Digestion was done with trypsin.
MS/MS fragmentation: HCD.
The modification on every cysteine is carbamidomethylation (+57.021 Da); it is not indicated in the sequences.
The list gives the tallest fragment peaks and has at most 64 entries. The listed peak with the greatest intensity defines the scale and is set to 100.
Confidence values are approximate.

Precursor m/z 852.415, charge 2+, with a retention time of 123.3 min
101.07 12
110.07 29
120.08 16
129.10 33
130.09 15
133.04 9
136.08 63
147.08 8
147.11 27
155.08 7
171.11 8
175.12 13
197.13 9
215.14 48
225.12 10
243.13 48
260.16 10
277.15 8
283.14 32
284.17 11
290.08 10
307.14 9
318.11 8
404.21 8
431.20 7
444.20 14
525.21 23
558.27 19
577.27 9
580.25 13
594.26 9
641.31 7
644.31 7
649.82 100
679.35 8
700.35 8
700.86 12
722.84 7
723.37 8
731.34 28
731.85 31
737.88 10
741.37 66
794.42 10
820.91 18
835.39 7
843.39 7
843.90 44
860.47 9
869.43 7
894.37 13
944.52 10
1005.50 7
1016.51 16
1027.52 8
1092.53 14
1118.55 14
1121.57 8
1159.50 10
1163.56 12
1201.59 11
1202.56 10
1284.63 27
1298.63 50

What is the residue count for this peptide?
Number of residues: 14.

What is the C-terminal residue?
Lysine, K.

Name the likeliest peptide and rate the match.
EIYPGQFQPSLCHK
ID confidence: high

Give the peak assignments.
101.07 is Imm-Q, 110.07 is Imm-H, 120.08 is Imm-F, 129.10 is y1-H2O+, 130.09 is y1-NH3+, 133.04 is Imm-C(cam), 136.08 is Imm-Y, 147.11 is y1+, 155.08 is int. PG, 215.14 is a2+, 225.12 is b2-H2O+, 243.13 is b2+, 277.15 is int. IY, 283.14 is int. PGQ, 284.17 is y2+, 444.20 is y3+, 558.27 is int. PGQFQ, 641.31 is y11-NH3++, 644.31 is y5+, 649.82 is y11++, 722.84 is y12-NH3++, 723.37 is y6-H2O+, 731.34 is y12++, 741.37 is y6+, 835.39 is b7+, 843.90 is p-NH3++, 869.43 is y7+, 1016.51 is y8+, 1201.59 is y10+, 1298.63 is y11+

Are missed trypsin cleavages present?
None present.

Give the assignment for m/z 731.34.
It is y12++ at m/z 731.34: the last 12 residues (YPGQFQPSLCHK), charge 2+.

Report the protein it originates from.
NAD-dependent protein deacetylase sirtuin-1 (SIRT1, Q96EB6), residues 315 to 328.